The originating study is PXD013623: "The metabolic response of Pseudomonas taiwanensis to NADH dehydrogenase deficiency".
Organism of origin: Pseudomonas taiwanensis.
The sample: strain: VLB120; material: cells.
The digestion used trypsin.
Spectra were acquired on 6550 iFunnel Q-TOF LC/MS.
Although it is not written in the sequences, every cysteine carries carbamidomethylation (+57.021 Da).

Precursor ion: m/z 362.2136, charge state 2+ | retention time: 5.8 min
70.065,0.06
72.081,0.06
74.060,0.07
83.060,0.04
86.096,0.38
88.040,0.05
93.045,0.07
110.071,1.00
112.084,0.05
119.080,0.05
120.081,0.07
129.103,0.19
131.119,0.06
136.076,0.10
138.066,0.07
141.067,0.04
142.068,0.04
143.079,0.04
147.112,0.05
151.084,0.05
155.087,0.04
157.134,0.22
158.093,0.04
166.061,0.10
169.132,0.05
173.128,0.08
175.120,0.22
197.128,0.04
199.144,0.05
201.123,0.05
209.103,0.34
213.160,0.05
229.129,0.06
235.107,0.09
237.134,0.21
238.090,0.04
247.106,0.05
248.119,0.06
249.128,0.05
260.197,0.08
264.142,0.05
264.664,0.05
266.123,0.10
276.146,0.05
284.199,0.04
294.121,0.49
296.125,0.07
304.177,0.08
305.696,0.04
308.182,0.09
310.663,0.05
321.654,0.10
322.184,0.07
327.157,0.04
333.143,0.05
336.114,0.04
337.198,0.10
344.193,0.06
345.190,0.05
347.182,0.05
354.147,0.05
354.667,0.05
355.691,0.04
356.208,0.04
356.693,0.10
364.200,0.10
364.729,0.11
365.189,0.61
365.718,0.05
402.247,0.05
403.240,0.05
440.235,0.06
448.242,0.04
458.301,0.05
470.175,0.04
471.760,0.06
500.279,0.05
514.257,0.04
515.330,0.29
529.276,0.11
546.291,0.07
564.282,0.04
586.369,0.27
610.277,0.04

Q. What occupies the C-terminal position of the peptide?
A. It is arginine (R).

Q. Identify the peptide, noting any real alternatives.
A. HAIVAGR
Assignment confidence: good

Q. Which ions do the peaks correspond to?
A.
m/z 110.071: H immonium
m/z 86.096: L/I immonium
m/z 209.103: b2
m/z 515.330: y5
m/z 586.369: y6
m/z 175.120: y1
m/z 304.177: b3-H2O
m/z 322.184: b3
m/z 72.081: V immonium
m/z 402.247: y4
m/z 403.240: b4-H2O
m/z 158.093: y1-NH3
m/z 284.199: internal AIV

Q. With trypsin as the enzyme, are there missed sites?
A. No missed sites.

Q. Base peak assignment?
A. m/z 110.071 is due to H immonium, that is, the immonium ion of histidine.